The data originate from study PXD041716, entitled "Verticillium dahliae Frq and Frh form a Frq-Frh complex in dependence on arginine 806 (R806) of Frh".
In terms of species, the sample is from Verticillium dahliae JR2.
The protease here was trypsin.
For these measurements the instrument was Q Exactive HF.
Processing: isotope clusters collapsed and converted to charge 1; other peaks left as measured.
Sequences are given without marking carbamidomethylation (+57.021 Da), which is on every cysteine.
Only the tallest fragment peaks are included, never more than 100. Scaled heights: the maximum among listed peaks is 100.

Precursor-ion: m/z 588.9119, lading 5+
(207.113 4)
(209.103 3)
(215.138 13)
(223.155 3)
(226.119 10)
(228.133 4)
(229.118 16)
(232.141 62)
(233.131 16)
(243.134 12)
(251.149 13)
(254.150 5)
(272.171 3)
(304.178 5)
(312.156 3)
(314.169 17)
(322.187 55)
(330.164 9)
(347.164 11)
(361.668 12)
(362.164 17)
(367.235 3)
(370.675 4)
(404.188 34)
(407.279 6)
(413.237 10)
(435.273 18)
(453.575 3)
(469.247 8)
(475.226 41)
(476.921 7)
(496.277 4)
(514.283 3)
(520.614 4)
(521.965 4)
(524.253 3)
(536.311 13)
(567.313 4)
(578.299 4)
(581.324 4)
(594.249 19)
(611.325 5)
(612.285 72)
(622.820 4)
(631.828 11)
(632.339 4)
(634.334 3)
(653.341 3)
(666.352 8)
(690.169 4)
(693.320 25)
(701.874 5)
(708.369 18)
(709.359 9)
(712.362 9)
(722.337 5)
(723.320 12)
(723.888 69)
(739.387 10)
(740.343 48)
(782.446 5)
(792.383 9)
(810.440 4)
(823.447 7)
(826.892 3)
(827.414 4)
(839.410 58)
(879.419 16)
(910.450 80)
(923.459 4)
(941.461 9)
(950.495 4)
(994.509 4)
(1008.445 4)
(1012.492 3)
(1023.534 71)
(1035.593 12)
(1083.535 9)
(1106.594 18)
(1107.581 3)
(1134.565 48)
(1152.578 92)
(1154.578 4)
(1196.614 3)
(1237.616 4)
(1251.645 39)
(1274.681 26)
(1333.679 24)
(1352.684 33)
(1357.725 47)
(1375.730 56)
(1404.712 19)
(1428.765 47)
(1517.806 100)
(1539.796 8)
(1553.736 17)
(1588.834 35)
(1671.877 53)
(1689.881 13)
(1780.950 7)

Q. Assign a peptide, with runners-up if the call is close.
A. LAHLTGDIREPATAAATVELAVQHAGN(deam)GR, confident, 98%

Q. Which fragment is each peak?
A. internal-AH at 209.103 | internal-LT at 215.138 | internal-HL-CO at 223.155 | internal-VQ at 228.133 | internal-DI at 229.118 | y2 at 232.141 | internal-EL at 243.134 | internal-HL at 251.149 | b3-H2O at 304.178 | internal-TVE-H2O at 312.156 | internal-ELA at 314.169 | b3 at 322.187 | internal-TVE at 330.164 | y3 at 347.164 | y7-NH3++ at 362.164 | y7++ at 370.675 | y4 at 404.188 | a4 at 407.279 | internal-VELA at 413.237 | b4 at 435.273 | y5 at 475.226 | b5 at 536.311 | y6 at 612.285 | b7 at 708.369 | y14++ at 712.362 | y7-NH3 at 723.320 | b14++ at 723.888 | y7 at 740.343 | y8 at 839.410 | y9 at 910.450 | b19-H2O++ at 950.495 | y10 at 1023.534 | b10 at 1106.594 | y11-H2O at 1134.565 | y11 at 1152.578 | y12 at 1251.645 | b12 at 1274.681 | y13 at 1352.684 | b13-H2O at 1357.725 | b13 at 1375.730 | b14-H2O at 1428.765 | b15 at 1517.806 | b16 at 1588.834 | b17-H2O at 1671.877 | b17 at 1689.881

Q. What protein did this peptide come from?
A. Short-chain dehydrogenase (BJF96_g979, A0A2J8CG44), residues 64 to 92.

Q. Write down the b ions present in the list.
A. b3, b4, b5, b7, b10, b12, b13, b14, b15, b16 and b17.

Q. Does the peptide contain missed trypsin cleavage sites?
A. Cleavage did not occur after R9; the total is 1.